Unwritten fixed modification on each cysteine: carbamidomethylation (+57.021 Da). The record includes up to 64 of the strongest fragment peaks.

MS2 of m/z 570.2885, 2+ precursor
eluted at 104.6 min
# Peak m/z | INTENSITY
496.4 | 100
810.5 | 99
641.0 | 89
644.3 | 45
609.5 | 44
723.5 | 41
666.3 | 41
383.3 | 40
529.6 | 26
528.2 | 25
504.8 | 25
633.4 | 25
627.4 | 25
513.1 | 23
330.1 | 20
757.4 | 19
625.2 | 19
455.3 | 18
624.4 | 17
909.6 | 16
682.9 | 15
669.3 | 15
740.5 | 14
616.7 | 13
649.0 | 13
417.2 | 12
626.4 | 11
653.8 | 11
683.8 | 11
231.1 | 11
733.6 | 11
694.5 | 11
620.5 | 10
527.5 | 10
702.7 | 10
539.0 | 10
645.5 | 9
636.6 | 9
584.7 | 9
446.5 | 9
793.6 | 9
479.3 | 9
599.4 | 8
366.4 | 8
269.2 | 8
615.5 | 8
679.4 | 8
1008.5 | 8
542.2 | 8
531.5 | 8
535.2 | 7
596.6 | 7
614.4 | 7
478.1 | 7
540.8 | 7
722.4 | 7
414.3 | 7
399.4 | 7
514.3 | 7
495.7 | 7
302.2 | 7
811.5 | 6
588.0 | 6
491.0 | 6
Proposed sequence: DDVSNLINHL, 99%
PTMs: none | Intensity explained: 47% | Cleavages seen: 9 of 9 | Protein match: Zinc homeostasis factor 1 (zhf1, O13918) | Protein's organism: Schizosaccharomyces pombe | Precursor neutral mass: 1138.562 Da | Stretches of unproven order: none
Annotation: 231.1 = b2; 269.2 = y2; 302.2 = a3; 330.1 = b3; 383.3 = y3; 417.2 = b4; 455.3 = y8++; 479.3 = y4-NH3; 496.4 = y4; 513.1 = y9++; 609.5 = y5; 627.4 = b6-NH3; 644.3 = b6; 723.5 = y6; 757.4 = b7; 810.5 = y7; 811.5 = y7 isotope; 909.6 = y8; 1008.5 = b9

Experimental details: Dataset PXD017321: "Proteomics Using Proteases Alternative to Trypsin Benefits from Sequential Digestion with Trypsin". The sample analysed here came from Schizosaccharomyces pombe OY26. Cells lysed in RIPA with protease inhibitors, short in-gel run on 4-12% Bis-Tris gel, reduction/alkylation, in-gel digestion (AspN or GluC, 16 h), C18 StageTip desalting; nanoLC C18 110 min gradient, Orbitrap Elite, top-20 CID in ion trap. The sample: strain: oy26; material: whole cell lysate; extract: in-gel digest with AspN. Proteins were digested with Asp-N. How were the spectra acquired? On LTQ Orbitrap Elite, using CID. MS2 resolution: low (0.5 m/z tolerance).